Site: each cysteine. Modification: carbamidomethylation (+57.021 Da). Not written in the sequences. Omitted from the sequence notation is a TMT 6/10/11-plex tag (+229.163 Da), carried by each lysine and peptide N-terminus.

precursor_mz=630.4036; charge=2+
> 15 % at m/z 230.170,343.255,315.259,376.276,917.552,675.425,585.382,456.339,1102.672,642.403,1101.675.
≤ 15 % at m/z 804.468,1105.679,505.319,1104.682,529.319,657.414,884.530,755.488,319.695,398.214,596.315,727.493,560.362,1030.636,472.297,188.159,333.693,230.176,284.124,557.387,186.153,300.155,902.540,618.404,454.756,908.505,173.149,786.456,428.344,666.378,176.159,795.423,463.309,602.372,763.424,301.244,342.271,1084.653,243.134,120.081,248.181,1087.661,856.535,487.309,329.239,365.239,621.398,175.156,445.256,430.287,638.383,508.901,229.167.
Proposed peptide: ILEGLEK
Confidence: 90%
Competing matches: LLEGIEK (5%)
I/L variants: identical fragment masses.
Formula: C52[13C]8H104N10[15N]2O16
Calculated monoisotopic mass: 1258.7902 Da
Mass error: +1.9 ppm
Matched intensity: 65%
Bond coverage: 6 of 6
Observed mass: 1258.793 Da
Stretches of unproven order: none
Explained peaks (first sequence):
230.170: whole tag
243.134: int LE
300.155: int LEG
315.259: a1+
343.255: b1+
376.276: y1+
428.344: a2+
456.339: b2+
487.309: y2-H2O+
505.319: y2+
557.387: a3+
585.382: b3+
618.404: y3+
621.398: p-H2O++
642.403: b4+
657.414: y4-H2O+
675.425: y4+
727.493: a5+
755.488: b5+
786.456: y5-H2O+
804.468: y5+
856.535: a6+
884.530: b6+
917.552: y6+

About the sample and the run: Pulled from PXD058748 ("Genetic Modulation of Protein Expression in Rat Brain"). Species sampled: Rattus norvegicus. Sample details: material: whole brain. For digestion, trypsin was used. How were the spectra acquired? On Orbitrap Fusion, using HCD.